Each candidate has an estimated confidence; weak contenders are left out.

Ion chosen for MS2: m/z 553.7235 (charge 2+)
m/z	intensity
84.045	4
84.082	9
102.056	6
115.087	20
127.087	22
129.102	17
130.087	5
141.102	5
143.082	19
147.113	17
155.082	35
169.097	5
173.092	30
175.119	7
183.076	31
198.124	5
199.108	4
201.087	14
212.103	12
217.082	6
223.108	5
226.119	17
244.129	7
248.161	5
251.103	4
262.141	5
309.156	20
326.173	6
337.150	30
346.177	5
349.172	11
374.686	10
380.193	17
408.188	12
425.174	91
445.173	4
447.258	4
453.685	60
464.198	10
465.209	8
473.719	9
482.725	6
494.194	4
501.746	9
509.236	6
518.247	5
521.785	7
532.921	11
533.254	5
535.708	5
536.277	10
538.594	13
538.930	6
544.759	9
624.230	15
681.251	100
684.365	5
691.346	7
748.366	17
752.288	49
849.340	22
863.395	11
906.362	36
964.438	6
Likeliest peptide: EAGPAGC(+57.02)DSDK (almost certain)
Formula: C42H67N13O20S; Precursor error: -1.9 ppm; Intensity explained: 69%; Neutral mass: 1105.432 Da; Residues the ladder does not order: E1-A2
What each peak is:
84.045	4	imm E-H2O
84.082	9	imm K-NH3
102.056	6	a(1)
115.087	20	?
127.087	22	int(GP-CO)
129.102	17	y(1)-H2O
130.087	5	y(1)-NH3
141.102	5	int(PA-CO)
143.082	19	?
147.113	17	y(1)
155.082	35	int(GP)
169.097	5	int(PA)
173.092	30	a(2)
175.119	7	?
183.076	31	b(2)-H2O
198.124	5	?
199.108	4	?
201.087	14	b(2)
212.103	12	?
217.082	6	?
223.108	5	?
226.119	17	int(AGP)
244.129	7	y(2)-H2O
248.161	5	?
251.103	4	?
262.141	5	y(2)
309.156	20	?
326.173	6	?
337.150	30	b(4)-H2O
346.177	5	?
349.172	11	y(3)
374.686	10	?
380.193	17	?
408.188	12	b(5)-H2O
425.174	91	y(8) 2+
445.173	4	y(9)-NH3 2+
447.258	4	?
453.685	60	y(9) 2+
464.198	10	y(4)
465.209	8	b(6)-H2O
473.719	9	?
482.725	6	?
494.194	4	?
501.746	9	?
509.236	6	?
518.247	5	?
521.785	7	?
532.921	11	?
533.254	5	?
535.708	5	?
536.277	10	?
538.594	13	?
538.930	6	?
544.759	9	?
624.230	15	y(5)
681.251	100	y(6)
684.365	5	?
691.346	7	?
748.366	17	?
752.288	49	y(7)
849.340	22	y(8)
863.395	11	?
906.362	36	y(9)
964.438	6	?

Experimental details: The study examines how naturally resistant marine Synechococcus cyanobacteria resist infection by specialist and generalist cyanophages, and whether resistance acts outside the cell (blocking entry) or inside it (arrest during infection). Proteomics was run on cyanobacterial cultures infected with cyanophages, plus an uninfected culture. Recorded for this sample: organism: Synechococcus; treatment: cyanophage infection. Cleavage enzyme: trypsin. Spectra from Q Exactive, fragmentation method HCD.